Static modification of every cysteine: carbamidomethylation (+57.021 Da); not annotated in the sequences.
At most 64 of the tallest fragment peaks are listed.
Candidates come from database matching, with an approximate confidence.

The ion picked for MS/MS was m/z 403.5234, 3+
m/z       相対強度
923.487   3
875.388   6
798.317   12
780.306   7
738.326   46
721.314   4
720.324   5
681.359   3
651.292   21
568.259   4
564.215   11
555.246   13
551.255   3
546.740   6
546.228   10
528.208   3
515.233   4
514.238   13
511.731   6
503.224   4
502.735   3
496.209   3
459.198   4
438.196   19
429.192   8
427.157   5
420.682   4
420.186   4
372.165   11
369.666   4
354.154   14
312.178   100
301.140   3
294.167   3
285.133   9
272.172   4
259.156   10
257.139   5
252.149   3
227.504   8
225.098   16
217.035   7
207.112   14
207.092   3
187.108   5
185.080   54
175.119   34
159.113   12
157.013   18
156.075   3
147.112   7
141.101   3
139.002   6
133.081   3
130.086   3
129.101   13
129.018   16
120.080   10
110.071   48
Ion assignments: 110.071: H immonium; 120.080: F immonium; 159.113: a2; 175.119: y1; 187.108: b2; 225.098: internal HS; 257.139: internal FH-CO; 285.133: internal FH; 294.167: y2-H2O; 312.178: y2; 354.154: internal SFH-H2O; 369.666: y6 2+; 372.165: internal SFH; 427.157: internal SHSD; 429.192: y7-H2O 2+; 438.196: y7 2+; 459.198: internal SFHS; 511.731: y8 2+; 514.238: y4; 555.246: y9 2+; 651.292: y5; 738.326: y6; 875.388: y7
Assignment: VSFHSHSDHR [0.99]
Theoretical neutral mass: 1207.5483 Da | Error: +0.1 ppm | Intensity explained: 60% | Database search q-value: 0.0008 | Source protein: Cold shock domain-containing protein E1 (CSDE1, A0A3Q1ML77) | Observed mass: 1207.548 Da

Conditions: Sampled organism(s): Bos taurus. The sample: strain: Holstein; material: rumen epithelium. Enzyme: trypsin. Mass spectrometer: Q Exactive HF. Fragmentation method: HCD.